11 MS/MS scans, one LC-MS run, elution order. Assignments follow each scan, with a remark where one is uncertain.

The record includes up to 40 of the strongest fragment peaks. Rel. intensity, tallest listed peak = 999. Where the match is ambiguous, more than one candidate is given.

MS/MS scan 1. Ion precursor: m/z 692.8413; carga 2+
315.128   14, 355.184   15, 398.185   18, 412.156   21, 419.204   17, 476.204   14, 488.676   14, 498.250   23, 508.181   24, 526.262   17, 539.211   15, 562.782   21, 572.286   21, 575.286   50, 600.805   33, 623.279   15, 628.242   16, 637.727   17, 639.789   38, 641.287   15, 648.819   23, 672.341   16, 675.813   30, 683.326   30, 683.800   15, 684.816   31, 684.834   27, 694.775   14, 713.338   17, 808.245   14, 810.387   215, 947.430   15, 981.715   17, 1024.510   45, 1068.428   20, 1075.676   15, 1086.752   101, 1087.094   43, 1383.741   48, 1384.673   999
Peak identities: 713.338 is y7 | 810.387 is y8 | 498.250 is y10(2+) | 575.286 is b6 | 672.341 is b7 | 562.782 is y11-H2O(2+)
Leading candidate: GQGFGKPGSEGHAR [tentative]

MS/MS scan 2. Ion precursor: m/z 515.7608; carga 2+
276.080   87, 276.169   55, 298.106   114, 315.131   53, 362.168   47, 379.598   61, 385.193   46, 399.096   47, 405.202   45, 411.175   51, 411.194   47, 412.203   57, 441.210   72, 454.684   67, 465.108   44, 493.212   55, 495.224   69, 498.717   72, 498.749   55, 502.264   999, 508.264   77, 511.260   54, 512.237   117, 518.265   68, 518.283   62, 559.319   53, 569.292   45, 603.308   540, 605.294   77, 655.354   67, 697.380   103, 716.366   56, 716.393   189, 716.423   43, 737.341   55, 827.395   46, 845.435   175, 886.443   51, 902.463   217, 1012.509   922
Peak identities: 276.169 is y2 | 405.202 is y3 | 502.264 is y4 | 603.308 is y5 | 716.393 is y6 | 845.435 is y7 | 902.463 is y8 | 315.131 is b3 | 298.106 is b3-NH3 | 411.194 is b4-NH3 | 511.260 is b5-H2O | 512.237 is b5-NH3 | 737.341 is b7-H2O
Leading candidate: QGEITPETR [confident]
Elemental formula: C42H71N13O17
Matched intensity: 52%
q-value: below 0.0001

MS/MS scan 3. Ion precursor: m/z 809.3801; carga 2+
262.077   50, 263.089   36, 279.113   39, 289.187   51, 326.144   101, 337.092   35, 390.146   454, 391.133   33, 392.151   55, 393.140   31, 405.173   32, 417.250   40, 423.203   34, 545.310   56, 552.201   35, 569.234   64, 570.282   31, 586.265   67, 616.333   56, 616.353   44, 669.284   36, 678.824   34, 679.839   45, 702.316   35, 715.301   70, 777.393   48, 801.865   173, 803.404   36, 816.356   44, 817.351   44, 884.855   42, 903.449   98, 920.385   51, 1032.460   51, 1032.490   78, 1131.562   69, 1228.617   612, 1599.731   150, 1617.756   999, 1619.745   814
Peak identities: 289.187 is y3 | 417.250 is y4 | 545.310 is y5 | 616.333 is y6 | 903.449 is y9 | 1032.490 is y10 | 1131.562 is y11 | 1228.617 is y12 | 390.146 is b3 | 586.265 is b5 | 715.301 is b6 | 816.356 is b7 | 326.144 is b3-CH4SO | 569.234 is b5-NH3 | 1617.756 is precursor
Leading candidate: M[+15.9949]NQPVETDAAQQAAK [confident]
Elemental formula: C65H108N20O26S
Matched intensity: 59%
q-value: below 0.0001

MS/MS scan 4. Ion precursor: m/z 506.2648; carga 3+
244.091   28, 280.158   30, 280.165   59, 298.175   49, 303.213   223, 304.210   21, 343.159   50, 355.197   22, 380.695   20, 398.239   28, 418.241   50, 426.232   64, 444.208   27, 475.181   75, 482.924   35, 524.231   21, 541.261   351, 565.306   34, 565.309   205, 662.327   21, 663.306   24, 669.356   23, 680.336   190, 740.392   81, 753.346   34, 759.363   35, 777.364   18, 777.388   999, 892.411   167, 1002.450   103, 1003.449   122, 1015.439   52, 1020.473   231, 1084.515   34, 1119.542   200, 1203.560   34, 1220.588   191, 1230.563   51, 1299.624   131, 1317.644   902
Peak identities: 303.213 is y2 | 418.241 is y3 | 565.309 is y4 | 680.336 is y5 | 777.388 is y6 | 892.411 is y7 | 1020.473 is y8 | 1119.542 is y9 | 1220.588 is y10 | 1317.644 is y11 | 398.239 is b4 | 740.392 is b7 | 662.327 is y5-H2O | 663.306 is y5-NH3 | 1003.449 is y8-NH3 | 1203.560 is y10-NH3 | 1299.624 is y11-H2O | 280.165 is b3-NH3 | 244.091 is int(QD) | 298.175 is int(PTV) | 343.159 is int(VQD) | 426.232 is int(PTVQ) | 444.208 is int(TVQD) | 475.181 is int(DPDF) | 541.261 is int(PTVQD)
Leading candidate: AKPTVQDPDFDKR [confident]
Elemental formula: C66H105N19O22
Matched intensity: 89%
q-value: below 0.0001

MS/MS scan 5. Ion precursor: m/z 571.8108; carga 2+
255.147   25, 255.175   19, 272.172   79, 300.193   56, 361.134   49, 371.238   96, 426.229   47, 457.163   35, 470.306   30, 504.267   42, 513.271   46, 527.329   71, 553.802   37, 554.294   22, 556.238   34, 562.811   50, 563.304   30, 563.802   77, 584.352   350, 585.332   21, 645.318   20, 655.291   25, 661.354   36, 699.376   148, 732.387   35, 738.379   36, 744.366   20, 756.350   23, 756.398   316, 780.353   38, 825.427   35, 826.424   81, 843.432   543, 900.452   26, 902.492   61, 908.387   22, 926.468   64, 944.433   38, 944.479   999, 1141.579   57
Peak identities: 272.172 is y2 | 371.238 is y3 | 470.306 is y4 | 527.329 is y5 | 584.352 is y6 | 699.376 is y7 | 756.398 is y8 | 843.432 is y9 | 944.479 is y10 | 300.193 is b3 | 255.147 is y2-NH3 | 825.427 is y9-H2O | 926.468 is y10-H2O | 513.271 is y11-H2O(2+) | 426.229 is b5-H2O | 562.811 is precursor-H2O(2+) | 563.304 is precursor-NH3(2+) | 361.134 is int(TSGD)
Leading candidate: VVTSGDGGVVPR [confident]
Elemental formula: C48H83N15O17
Matched intensity: 79%
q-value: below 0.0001

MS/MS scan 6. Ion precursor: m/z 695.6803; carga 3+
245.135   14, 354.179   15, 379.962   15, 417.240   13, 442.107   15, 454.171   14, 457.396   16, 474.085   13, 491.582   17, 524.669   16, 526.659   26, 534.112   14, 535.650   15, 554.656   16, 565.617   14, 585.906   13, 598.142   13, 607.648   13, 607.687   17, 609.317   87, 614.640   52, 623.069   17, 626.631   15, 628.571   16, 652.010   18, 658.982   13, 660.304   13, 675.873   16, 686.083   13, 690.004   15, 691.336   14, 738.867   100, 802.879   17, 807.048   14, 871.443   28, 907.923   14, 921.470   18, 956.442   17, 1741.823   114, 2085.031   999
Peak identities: 417.240 is y3 | 738.867 is y14(2+) | 802.879 is y15(2+) | 1741.823 is y16 | 245.135 is b2 | 609.317 is b5 | 690.004 is precursor-NH3(3+) | 2085.031 is precursor
Leading candidate: IMVHQPSGGFRGQASDIER [fairly confident]
Elemental formula: C88H141N29O28S
Matched intensity: 72%
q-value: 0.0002

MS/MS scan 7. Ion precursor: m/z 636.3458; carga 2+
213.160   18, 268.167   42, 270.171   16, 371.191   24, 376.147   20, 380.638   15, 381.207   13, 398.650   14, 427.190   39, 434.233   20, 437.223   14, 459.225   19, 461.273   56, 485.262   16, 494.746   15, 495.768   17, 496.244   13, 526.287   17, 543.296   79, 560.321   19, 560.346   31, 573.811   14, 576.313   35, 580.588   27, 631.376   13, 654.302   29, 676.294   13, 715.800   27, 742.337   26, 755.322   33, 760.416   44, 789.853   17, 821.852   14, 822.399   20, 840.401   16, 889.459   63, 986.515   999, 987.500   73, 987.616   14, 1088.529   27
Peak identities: 461.273 is y4 | 560.346 is y5 | 631.376 is y6 | 760.416 is y7 | 889.459 is y8 | 986.515 is y9 | 543.296 is y10(2+) | 268.167 is b3-H2O
Leading candidate: VSVPEEAVQSVK [confident]
Elemental formula: C55H94N14O20
Matched intensity: 66%
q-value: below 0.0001

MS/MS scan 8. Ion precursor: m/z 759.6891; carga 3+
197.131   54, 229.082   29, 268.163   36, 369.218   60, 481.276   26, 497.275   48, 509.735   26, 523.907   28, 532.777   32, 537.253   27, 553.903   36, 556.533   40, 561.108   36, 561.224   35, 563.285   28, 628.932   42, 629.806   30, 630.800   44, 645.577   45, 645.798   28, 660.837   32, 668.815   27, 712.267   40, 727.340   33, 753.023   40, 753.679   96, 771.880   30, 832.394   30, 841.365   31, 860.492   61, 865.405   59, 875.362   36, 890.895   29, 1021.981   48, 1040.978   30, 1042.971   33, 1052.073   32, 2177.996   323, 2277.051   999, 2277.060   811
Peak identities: 890.895 is y15(2+) | 1040.978 is y19(2+) | 2177.996 is y20 | 197.131 is b2 | 268.163 is b3 | 369.218 is b4 | 497.275 is b6 | 1042.971 is b20-H2O(2+) | 753.679 is precursor-H2O(3+) | 2277.060 is precursor
Leading candidate: VPATAGPTYVSTHGSPWDYDR [fairly confident]
Elemental formula: C102H145N27O33
Matched intensity: 43%
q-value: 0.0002

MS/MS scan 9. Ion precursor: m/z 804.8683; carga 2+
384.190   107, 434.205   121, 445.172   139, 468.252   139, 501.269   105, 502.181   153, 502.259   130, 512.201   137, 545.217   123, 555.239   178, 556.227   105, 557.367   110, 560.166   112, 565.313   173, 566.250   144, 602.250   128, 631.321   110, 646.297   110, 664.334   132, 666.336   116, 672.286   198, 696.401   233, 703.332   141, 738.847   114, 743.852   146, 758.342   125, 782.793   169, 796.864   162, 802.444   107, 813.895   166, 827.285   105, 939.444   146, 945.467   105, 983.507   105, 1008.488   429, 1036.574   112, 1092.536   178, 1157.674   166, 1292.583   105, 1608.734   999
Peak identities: 664.334 is y6 | 1008.488 is y9 | 502.181 is b5 | 672.286 is b7 | 1608.734 is precursor
Leading candidate: AEDEGVAC[+57.0215]IEM[+15.9949]IAGK [fairly confident]
Elemental formula: C65H109N17O26S2
Matched intensity: 29%
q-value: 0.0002

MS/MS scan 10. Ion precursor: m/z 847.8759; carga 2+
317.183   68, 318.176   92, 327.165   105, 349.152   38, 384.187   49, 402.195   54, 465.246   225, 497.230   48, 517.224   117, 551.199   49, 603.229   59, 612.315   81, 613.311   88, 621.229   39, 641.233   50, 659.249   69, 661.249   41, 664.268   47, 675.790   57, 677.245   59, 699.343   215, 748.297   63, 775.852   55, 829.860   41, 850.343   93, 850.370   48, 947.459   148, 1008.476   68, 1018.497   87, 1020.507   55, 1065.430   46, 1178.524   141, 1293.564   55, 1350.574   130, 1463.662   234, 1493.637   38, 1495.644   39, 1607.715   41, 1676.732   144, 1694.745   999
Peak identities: 318.176 is y3 | 465.246 is y4 | 612.315 is y5 | 699.343 is y6 | 947.459 is y8 | 1018.497 is y9 | 1178.524 is y10 | 1293.564 is y11 | 1350.574 is y12 | 675.790 is y12(2+) | 1463.662 is y13 | 775.852 is y14(2+) | 1607.715 is y15 | 402.195 is b5 | 517.224 is b6 | 677.245 is b7 | 748.297 is b8 | 327.165 is b4-H2O | 384.187 is b5-H2O | 659.249 is b7-H2O | 1065.430 is b11-H2O | 1694.745 is precursor
Leading candidate: SGSLGDC[+57.0215]ATFSFFGNK [confident]
Elemental formula: C74H107N19O25S
Matched intensity: 75%
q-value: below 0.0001

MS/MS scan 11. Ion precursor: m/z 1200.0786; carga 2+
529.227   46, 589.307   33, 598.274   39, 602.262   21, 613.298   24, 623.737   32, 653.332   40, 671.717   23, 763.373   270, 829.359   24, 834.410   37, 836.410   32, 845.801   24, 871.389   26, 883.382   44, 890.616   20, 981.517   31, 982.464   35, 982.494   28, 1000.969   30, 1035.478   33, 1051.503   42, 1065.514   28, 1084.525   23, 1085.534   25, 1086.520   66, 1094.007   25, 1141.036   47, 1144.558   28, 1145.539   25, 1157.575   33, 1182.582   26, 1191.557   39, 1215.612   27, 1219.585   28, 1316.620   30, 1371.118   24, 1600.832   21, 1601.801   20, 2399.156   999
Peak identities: 763.373 is y6 | 834.410 is y7 | 1316.620 is y11 | 1000.969 is y19(2+) | 1065.514 is b12-H2O | 1191.557 is precursor-NH3(2+) | 2399.156 is precursor
Leading candidate: VEAVDGGGDGLLTAYFAPQYEAR [tentative]

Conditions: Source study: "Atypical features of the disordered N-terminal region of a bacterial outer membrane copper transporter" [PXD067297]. Derived from Caulobacter vibrioides NA1000. Conditions of this sample: strain: NA1000; medium: PYE. The digestion used trypsin. Data were collected on timsTOF Pro.